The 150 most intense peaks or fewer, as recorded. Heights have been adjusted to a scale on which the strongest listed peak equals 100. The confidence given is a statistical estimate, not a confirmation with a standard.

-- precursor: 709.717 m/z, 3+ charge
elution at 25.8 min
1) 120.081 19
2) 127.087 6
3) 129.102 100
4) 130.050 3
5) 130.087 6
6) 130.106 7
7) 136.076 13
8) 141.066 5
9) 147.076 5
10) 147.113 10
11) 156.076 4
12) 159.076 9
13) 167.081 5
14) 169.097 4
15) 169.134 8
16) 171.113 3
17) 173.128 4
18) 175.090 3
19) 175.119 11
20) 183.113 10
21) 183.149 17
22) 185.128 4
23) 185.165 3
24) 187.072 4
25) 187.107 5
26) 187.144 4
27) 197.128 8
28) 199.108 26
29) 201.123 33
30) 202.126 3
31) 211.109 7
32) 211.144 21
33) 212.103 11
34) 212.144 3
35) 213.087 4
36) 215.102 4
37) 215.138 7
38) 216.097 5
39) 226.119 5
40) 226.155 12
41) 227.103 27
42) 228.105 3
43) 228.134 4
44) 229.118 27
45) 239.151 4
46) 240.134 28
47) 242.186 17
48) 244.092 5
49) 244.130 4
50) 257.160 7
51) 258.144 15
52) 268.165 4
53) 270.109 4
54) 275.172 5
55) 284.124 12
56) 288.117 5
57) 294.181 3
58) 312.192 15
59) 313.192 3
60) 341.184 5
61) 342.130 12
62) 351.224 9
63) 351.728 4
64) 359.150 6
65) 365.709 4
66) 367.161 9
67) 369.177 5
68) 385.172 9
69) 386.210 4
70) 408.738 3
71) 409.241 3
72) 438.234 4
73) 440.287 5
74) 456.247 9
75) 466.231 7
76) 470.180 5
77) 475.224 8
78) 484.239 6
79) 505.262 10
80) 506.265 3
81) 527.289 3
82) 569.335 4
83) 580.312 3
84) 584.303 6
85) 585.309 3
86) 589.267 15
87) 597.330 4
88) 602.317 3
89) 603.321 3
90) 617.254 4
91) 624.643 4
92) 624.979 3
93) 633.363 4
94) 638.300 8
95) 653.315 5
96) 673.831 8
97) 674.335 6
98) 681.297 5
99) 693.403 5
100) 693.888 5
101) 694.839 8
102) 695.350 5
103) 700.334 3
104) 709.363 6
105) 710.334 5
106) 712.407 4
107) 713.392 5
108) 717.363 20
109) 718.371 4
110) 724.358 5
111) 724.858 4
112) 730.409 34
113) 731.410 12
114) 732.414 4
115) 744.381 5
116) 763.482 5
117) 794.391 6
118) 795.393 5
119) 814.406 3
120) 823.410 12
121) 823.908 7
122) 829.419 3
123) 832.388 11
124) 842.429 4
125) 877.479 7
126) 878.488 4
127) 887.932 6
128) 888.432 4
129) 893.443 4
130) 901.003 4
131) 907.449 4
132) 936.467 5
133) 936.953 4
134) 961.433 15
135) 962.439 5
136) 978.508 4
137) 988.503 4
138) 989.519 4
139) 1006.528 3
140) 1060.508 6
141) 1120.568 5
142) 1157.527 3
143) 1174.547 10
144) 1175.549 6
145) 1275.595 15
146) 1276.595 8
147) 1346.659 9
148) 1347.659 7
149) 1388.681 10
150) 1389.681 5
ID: EVLKPLTPEDQFPKTEQK (secure)
Formula: C96H155N23O31
Theoretical neutral mass: 2126.1259 Da
Share of listed intensity explained: 37%
Bonds covered: 11 of 17
From protein: Nitroreductase (AA0117_g5200, A0A177DGR6)
Protein positions: 70-87
Termini: one end was not made by the enzyme
Ion assignments: F immonium = 120.081, y1-H2O = 129.102, y1-NH3 = 130.087, y1-H2O isotope = 130.106, y1 = 147.113, a2 = 201.123, a2 isotope = 202.126, b2-H2O = 211.109, b2 = 229.118, y4-H2O^2+ = 244.130, y2-H2O = 257.160, y2-NH3 = 258.144, y2 = 275.172, internal PLT-H2O = 294.181, internal PLT = 312.192, internal PLT isotope = 313.192, internal PED = 342.130, y6^2+ = 365.709, internal KPLT = 440.287, internal PKTE = 456.247, y4 = 505.262, y4 isotope = 506.265, internal PKTEQ = 584.303, internal PKTEQ isotope = 585.309, internal PEDQF = 617.254, y5 = 633.363, internal PLTPED = 653.315, y11^2+ = 673.831, y11^2+ isotope = 674.335, y6-H2O = 712.407, y12^2+ = 724.358, y12^2+ isotope = 724.858, y6 = 730.409, y6 isotope = 731.410, y6 2nd isotope = 732.414, y14^2+ = 829.419, y7 = 877.479, y7 isotope = 878.488, y8-NH3 = 988.503, y9 = 1120.568, y11 = 1346.659, y11 isotope = 1347.659

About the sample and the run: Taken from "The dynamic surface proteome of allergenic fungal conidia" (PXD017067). Sample details: organism: Alternaria alternata; material: resting conidia. Digested with trypsin. The instrument was Q Exactive.